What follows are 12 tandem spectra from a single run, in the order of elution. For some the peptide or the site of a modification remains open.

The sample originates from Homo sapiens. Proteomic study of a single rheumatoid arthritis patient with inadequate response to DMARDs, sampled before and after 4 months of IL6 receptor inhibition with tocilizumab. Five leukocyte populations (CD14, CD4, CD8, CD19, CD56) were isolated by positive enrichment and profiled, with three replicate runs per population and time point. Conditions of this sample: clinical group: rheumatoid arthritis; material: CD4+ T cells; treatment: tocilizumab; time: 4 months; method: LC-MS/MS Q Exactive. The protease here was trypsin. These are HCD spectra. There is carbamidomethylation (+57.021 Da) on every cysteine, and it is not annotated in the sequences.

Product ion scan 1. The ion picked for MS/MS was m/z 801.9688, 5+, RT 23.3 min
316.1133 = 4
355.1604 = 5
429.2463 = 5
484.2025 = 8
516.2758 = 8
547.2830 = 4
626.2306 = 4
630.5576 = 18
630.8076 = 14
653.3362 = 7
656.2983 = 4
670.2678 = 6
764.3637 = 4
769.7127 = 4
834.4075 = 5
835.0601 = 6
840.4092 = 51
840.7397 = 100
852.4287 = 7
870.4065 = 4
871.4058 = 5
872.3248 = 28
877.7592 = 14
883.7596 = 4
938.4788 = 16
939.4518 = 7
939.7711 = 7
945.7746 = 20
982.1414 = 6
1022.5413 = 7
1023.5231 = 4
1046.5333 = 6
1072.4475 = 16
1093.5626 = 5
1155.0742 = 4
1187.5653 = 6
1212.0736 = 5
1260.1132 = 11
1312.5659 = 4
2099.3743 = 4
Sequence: VTPQEEADSDVGEEPDSENTPQKADKDAGLAQHSGPQK selected as M+1
Estimated probability: 0.80
Other contenders: VTPQEEADSDVGEEPDSEN[Deamidated]TPQKADKDAGLAQHSGPQK [0.10]
Deamidation and a 13C precursor both add about 1 Da.
Labelled peaks, taking the likeliest candidate:
- 840.7397: y24^3 isotope
- 840.4092: y24^3
- 938.4788: y18^2
- 1072.4475: b10
- 1260.1132: y24^2
- 484.2025: internal-PQEE
- 516.2758: y5
- 653.3362: y6
- 852.4287: y8
- 1022.5413: y10
- 670.2678: internal-PQEEAD
- 355.1604: internal-PQE
- 1093.5626: y11
- 429.2463: y4
- 834.4075: y8-H2O
- 769.7127: y22^3
- 316.1133: internal-EAD
- 764.3637: y7-NH3
- 547.2830: y11^2

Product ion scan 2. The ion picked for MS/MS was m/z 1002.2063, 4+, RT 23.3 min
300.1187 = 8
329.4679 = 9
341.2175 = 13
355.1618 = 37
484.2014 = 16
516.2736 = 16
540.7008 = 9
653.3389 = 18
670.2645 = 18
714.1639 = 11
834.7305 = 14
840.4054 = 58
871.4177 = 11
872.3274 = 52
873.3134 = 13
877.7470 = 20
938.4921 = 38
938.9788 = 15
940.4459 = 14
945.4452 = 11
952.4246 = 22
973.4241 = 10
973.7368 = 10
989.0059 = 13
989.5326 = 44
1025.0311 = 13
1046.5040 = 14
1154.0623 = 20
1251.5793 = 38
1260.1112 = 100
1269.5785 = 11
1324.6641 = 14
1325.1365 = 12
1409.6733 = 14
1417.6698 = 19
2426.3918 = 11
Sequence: VTPQEEADSDVGEEPDSENTPQKADKDAGLAQHSGPQK selected as M+1
Estimated probability: 0.30
Other contenders: VTPQ[Deamidated]EEADSDVGEEPDSENTPQKADKDAGLAQHSGPQK [0.30]
Deamidation and a 13C precursor both add about 1 Da.
Labelled peaks, taking the likeliest candidate:
- 1260.1112: y24^2
- 840.4054: y24^3
- 1251.5793: y24-NH3^2
- 938.4921: y18^2
- 355.1618: internal-PQE
- 1154.0623: y22^2
- 1417.6698: y27^2
- 653.3389: y6
- 670.2645: internal-PQEEAD
- 516.2736: y5
- 484.2014: internal-PQEE
- 989.0059: y19^2
- 945.4452: y27^3
- 300.1187: internal-PDS

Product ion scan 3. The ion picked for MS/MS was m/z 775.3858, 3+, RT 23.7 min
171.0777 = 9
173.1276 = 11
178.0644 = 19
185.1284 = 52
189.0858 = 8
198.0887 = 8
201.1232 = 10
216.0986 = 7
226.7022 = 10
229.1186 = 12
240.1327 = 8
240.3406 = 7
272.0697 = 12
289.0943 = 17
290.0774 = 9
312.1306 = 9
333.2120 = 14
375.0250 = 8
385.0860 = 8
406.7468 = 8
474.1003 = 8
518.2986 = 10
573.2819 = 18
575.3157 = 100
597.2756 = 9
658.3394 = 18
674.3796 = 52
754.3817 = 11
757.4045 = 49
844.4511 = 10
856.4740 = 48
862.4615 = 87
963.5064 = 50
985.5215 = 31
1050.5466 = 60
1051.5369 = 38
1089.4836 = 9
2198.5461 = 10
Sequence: LASEKEVVECQSTSTVGGQSVK selected as M+1
Estimated probability: 0.90
Molecular formula: C95H163N27O38S
Labelled peaks:
- 575.3157: y6
- 862.4615: y9
- 1050.5466: y11
- 185.1284: b2
- 674.3796: y7
- 963.5064: y10
- 757.4045: b7
- 856.4740: b8
- 985.5215: b9
- 658.3394: b6
- 573.2819: b10^2
- 289.0943: internal-CQ
- 333.2120: y3
- 272.0697: internal-EC-H2O
- 229.1186: internal-EV
- 173.1276: internal-TV-CO
- 518.2986: y5
- 844.4511: y9-H2O
- 201.1232: internal-TV
- 171.0777: internal-ST-H2O
- 290.0774: internal-EC
- 189.0858: internal-ST
- 198.0887: internal-QS-H2O
- 216.0986: internal-QS

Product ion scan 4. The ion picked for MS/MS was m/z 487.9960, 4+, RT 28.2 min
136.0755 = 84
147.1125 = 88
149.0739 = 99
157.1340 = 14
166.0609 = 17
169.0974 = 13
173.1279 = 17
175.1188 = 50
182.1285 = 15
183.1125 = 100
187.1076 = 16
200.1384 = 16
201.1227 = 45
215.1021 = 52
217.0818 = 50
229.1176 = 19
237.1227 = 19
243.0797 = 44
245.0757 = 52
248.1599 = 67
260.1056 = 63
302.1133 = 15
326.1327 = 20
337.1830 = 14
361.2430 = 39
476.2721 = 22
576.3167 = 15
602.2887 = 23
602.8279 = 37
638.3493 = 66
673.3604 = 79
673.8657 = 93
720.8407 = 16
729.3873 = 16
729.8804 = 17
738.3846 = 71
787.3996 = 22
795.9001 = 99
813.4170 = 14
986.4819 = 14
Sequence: MQVDEAASREDKLDLTK
Estimated probability: 0.99
Molecular formula: C80H137N23O31S
Labelled peaks:
- 795.9001: y14^2
- 673.8657: y12^2
- 147.1125: y1
- 738.3846: y13^2
- 248.1599: y2
- 638.3493: y11^2
- 260.1056: b2
- 245.0757: internal-DE
- 215.1021: internal-VD
- 217.0818: internal-DE-CO
- 201.1227: internal-LD-CO
- 243.0797: b2-NH3
- 361.2430: y3
- 602.8279: y10^2
- 476.2721: y4
- 229.1176: internal-LD
- 729.8804: y13-NH3^2
- 187.1076: internal-VD-CO
- 729.3873: y13-H2O^2

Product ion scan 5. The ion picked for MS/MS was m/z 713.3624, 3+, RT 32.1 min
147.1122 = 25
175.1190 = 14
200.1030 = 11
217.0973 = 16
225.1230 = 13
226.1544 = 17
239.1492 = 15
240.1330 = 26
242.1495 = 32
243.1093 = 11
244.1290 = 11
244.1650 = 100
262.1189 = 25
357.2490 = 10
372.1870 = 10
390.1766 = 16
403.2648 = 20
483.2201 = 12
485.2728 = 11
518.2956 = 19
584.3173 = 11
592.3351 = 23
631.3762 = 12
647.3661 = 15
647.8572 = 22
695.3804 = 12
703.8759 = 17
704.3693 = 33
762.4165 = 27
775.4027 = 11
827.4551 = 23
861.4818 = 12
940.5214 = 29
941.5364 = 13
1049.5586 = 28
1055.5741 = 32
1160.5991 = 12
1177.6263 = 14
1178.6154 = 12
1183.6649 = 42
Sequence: FNQAQSGNIQSTVMLDKQK selected as M+1
Estimated probability: 0.90
Molecular formula: C90H149N27O31S
Labelled peaks:
- 1049.5586: y9
- 762.4165: y6
- 147.1122: y1
- 262.1189: b2
- 403.2648: y3
- 518.2956: y4
- 390.1766: b3
- 1177.6263: y10
- 1160.5991: y10-NH3
- 631.3762: y5
- 861.4818: y7
- 485.2728: internal-LDKQ
- 372.1870: internal-DKQ

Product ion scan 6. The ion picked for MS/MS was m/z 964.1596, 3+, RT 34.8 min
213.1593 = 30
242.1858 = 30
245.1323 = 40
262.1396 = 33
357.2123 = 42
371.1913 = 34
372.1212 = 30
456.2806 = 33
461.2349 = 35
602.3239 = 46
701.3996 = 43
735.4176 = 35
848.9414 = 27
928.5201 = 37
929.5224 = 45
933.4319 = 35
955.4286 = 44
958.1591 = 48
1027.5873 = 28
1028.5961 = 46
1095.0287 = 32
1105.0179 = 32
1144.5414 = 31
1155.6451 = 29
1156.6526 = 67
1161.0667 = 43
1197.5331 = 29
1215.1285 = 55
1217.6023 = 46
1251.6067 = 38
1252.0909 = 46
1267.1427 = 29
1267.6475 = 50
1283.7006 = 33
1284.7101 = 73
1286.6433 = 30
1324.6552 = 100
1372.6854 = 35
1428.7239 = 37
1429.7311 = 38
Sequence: LKDVLLQVDDERRNAEQYKDQADK selected as M+1
Estimated probability: 0.90
Molecular formula: C122H201N37O44
Labelled peaks:
- 1324.6552: y22^2
- 1215.1285: b20^2
- 1267.6475: y21^2 isotope
- 958.1591: precursor-NH3^3
- 1217.6023: y20^2
- 1161.0667: y19^2
- 357.2123: b3
- 933.4319: y15^2
- 461.2349: y4
- 262.1396: y2
- 456.2806: b4
- 242.1858: b2
- 1267.1427: y21^2

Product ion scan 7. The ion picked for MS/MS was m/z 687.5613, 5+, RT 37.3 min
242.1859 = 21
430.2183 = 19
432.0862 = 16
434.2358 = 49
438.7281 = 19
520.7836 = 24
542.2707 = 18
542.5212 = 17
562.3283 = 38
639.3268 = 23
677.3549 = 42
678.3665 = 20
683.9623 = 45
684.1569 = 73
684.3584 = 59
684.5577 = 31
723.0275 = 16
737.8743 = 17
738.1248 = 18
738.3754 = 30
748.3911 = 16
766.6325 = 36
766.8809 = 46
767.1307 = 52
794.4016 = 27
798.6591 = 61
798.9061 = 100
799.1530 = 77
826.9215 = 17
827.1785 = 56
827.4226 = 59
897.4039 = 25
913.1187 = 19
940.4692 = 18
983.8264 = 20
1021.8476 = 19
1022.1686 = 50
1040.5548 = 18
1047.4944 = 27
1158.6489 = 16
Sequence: KLKDVLLQVDDERRNAEQYKDQADKASTR selected as M+1
Estimated probability: 0.85
Molecular formula: C144H242N46O51
Labelled peaks:
- 434.2358: y4
- 677.3549: y6
- 562.3283: y5
- 242.1859: b2
- 438.7281: y8^2
- 430.2183: y8-NH3^2
- 748.3911: y7

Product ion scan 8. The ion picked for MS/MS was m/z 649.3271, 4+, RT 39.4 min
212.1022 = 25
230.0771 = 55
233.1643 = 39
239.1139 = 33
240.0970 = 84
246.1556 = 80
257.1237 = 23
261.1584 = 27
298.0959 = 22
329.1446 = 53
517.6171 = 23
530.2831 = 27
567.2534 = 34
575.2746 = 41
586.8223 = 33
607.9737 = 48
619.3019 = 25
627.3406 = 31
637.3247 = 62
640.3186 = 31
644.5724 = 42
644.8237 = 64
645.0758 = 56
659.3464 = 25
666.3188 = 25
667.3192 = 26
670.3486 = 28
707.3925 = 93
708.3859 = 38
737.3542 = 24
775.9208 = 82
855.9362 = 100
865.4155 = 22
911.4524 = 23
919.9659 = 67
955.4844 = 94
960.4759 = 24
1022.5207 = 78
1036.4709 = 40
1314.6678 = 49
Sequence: QQVDNVAQCHIQLAQSLREEAR selected as M+1
Estimated probability: 0.90
Molecular formula: C106H177N37O37S
Labelled peaks:
- 855.9362: y14^2
- 955.4844: y16^2
- 707.3925: y12^2
- 240.0970: b2-NH3
- 775.9208: y13^2
- 246.1556: y2
- 919.9659: y15^2
- 644.8237: precursor-NH3^4
- 637.3247: y16^3
- 645.0758: precursor-NH3^4 isotope
- 230.0771: internal-DN
- 329.1446: internal-VDN
- 644.5724: precursor-H2O^4
- 567.2534: b5-H2O
- 239.1139: b2-H2O
- 586.8223: y10^2
- 670.3486: y17^3
- 530.2831: y9^2
- 667.3192: b6-H2O isotope
- 666.3188: b6-H2O
- 737.3542: b7-H2O
- 517.6171: y13^3
- 257.1237: b2
- 911.4524: y15-NH3^2
- 298.0959: internal-CH
- 865.4155: b8-H2O

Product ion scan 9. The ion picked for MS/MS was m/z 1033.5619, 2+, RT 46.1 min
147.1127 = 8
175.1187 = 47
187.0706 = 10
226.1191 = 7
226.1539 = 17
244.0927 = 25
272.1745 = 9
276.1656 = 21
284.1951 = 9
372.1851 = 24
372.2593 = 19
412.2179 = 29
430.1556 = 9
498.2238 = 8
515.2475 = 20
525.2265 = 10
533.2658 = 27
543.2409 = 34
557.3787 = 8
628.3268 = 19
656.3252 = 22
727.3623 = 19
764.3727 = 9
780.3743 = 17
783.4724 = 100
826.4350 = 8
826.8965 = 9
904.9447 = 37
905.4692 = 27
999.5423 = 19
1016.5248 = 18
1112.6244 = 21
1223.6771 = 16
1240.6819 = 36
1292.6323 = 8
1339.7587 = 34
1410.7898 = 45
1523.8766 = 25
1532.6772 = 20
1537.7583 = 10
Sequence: DAGEGLLAVQITDPEGKPKK
Estimated probability: 0.99
Molecular formula: C90H152N24O31
Labelled peaks:
- 783.4724: y7
- 1410.7898: y13
- 1240.6819: y11
- 1339.7587: y12
- 543.2409: b6
- 412.2179: internal-PEGK
- 244.0927: b3
- 1523.8766: y14
- 656.3252: b7
- 1112.6244: y10
- 515.2475: a6
- 628.3268: a7
- 999.5423: y9
- 372.2593: y3
- 727.3623: b8
- 226.1539: internal-KP
- 1223.6771: y11-NH3
- 187.0706: b2
- 525.2265: b6-H2O
- 284.1951: internal-GLL
- 430.1556: b5
- 557.3787: y5
- 147.1127: y1
- 826.4350: b9

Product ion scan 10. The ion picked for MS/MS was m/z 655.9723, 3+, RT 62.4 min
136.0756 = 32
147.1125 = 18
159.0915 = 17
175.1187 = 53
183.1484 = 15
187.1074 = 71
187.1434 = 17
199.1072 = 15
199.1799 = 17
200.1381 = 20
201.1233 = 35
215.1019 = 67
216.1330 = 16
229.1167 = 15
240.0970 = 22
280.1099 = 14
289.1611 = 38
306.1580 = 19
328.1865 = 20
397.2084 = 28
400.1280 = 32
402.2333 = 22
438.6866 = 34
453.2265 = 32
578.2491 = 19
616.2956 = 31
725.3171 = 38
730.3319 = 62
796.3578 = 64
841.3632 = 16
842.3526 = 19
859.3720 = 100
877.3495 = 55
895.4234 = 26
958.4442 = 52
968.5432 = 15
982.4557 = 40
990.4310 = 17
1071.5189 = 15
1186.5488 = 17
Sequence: QQCFSKDIVENYFMR selected as M+1
Estimated probability: 0.90
Molecular formula: C86H129N23O26S2
Labelled peaks:
- 859.3720: y6
- 730.3319: y5
- 877.3495: b7-NH3
- 175.1187: y1
- 958.4442: y7
- 201.1233: internal-DI-CO
- 438.6866: b7-H2O^2
- 136.0756: immonium Y
- 400.1280: b3-NH3
- 453.2265: y3
- 616.2956: y4
- 240.0970: b2-NH3
- 328.1865: internal-DIV
- 306.1580: y2
- 842.3526: y6-NH3
- 990.4310: b8-NH3
- 1186.5488: y9
- 216.1330: internal-SK
- 841.3632: y6-H2O
- 229.1167: internal-DI
- 1071.5189: y8

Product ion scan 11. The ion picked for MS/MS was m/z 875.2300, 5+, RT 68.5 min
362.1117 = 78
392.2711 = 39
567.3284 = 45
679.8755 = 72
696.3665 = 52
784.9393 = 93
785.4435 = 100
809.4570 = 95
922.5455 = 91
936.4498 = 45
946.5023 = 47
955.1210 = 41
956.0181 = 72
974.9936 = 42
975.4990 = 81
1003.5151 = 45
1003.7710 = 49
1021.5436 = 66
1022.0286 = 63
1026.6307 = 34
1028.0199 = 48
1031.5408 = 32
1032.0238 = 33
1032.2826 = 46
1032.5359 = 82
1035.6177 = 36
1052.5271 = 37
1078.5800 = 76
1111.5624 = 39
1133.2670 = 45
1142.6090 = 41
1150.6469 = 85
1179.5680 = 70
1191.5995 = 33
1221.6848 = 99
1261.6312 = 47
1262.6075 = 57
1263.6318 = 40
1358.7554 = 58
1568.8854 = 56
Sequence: SCNLDEQQELVERDDEKQLMNVEPIHADILLETYKR selected as M+1
Estimated probability: 0.85
Molecular formula: C185H300N52O66S2
Labelled peaks:
- 785.4435: y13^2 isotope
- 1221.6848: y10
- 809.4570: y6
- 784.9393: y13^2
- 922.5455: y7
- 1150.6469: y9
- 362.1117: b3
- 679.8755: y11^2
- 956.0181: y16^2
- 1021.5436: y17^2
- 1358.7554: y11
- 1568.8854: y13
- 696.3665: y5
- 567.3284: y4
- 1035.6177: y8

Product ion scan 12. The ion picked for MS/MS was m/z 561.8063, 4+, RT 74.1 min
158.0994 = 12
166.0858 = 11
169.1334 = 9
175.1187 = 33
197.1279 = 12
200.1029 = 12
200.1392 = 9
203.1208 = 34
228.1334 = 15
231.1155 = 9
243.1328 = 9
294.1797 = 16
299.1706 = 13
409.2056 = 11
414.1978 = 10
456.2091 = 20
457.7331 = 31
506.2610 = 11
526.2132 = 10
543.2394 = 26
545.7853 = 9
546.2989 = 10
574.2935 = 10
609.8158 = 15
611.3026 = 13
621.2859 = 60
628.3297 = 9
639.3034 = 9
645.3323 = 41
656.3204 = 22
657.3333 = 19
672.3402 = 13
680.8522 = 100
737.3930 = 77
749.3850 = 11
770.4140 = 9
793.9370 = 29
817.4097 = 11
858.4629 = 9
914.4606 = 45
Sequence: MVGGIAQIIAAQEEMLRKER selected as M+1
Estimated probability: 0.90
Molecular formula: C95H167N29O29S2
Labelled peaks:
- 680.8522: y11^2
- 737.3930: y12^2
- 645.3323: y10^2
- 203.1208: a2
- 175.1187: y1
- 793.9370: y13^2
- 657.3333: b7
- 609.8158: y9^2
- 228.1334: internal-GGI
- 299.1706: internal-GGIA
- 672.3402: y11-NH3^2
- 200.1029: internal-AQ
- 770.4140: b8
- 231.1155: b2
- 545.7853: y8^2